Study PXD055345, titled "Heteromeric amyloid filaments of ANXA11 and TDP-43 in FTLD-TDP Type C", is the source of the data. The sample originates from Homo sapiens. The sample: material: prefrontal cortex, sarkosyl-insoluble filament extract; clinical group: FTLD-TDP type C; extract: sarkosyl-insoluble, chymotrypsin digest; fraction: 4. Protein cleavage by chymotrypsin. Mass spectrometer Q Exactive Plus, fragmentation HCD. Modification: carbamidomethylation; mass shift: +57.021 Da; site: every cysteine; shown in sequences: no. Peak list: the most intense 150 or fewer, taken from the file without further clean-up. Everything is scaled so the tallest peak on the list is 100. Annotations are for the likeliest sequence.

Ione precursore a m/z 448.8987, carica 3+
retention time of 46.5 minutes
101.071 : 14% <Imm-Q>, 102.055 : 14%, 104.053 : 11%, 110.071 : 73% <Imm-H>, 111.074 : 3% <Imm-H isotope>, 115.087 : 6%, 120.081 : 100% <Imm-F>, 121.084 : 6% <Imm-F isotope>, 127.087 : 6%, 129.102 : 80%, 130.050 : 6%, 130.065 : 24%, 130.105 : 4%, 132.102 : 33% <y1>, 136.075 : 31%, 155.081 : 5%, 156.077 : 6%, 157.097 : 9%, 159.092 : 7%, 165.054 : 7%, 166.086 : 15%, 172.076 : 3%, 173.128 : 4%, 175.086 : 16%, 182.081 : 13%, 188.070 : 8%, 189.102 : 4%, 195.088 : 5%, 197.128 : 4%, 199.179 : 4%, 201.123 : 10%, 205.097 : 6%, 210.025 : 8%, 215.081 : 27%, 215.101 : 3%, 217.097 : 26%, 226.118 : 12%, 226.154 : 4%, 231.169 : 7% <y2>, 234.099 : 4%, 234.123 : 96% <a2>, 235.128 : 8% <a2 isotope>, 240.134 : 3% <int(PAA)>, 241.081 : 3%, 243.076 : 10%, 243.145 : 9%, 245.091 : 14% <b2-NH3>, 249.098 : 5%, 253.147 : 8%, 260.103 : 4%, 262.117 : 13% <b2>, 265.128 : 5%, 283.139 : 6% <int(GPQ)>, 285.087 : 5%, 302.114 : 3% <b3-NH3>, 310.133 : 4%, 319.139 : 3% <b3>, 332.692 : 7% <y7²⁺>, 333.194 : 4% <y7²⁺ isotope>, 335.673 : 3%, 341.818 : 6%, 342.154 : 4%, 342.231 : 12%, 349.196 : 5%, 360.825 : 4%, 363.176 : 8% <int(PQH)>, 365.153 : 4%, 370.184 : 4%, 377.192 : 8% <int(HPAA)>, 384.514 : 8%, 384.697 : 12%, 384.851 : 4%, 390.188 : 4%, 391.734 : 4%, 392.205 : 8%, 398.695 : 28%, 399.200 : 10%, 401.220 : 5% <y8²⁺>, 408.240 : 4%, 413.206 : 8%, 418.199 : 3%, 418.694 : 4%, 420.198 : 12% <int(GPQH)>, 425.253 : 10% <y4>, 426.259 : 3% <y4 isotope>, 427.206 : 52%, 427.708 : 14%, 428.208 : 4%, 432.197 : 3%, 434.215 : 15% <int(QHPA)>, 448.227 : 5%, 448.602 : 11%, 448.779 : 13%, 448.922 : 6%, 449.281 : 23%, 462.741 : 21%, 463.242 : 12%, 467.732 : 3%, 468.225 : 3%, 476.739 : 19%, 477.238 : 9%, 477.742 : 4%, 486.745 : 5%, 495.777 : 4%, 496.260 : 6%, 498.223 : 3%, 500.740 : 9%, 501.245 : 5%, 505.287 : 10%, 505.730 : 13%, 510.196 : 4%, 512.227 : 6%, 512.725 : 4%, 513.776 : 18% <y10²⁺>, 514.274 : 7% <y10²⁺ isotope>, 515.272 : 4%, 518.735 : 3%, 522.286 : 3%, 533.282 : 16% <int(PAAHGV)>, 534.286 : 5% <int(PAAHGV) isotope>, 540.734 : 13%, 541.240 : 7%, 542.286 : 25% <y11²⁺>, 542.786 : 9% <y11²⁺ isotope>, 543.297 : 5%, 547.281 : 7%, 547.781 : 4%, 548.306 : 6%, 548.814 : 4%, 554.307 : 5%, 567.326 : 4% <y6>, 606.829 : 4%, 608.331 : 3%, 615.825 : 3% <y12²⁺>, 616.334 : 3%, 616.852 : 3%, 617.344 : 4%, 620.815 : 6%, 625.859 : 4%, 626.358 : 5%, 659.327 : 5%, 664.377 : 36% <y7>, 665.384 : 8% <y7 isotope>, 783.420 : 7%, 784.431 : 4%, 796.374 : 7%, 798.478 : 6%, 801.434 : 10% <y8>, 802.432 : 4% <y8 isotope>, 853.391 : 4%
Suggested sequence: NFGPQHPAAHGVL [99%]
Molecular formula: C61H89N19O16; Monoisotopic mass: 1343.6735 Da; Explained intensity: 38%; Cleavages seen: 9 of 12; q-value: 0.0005; Species: Homo sapiens; Observed mass: 1343.674 Da; Order taken from the database: P4-Q5, H10-G11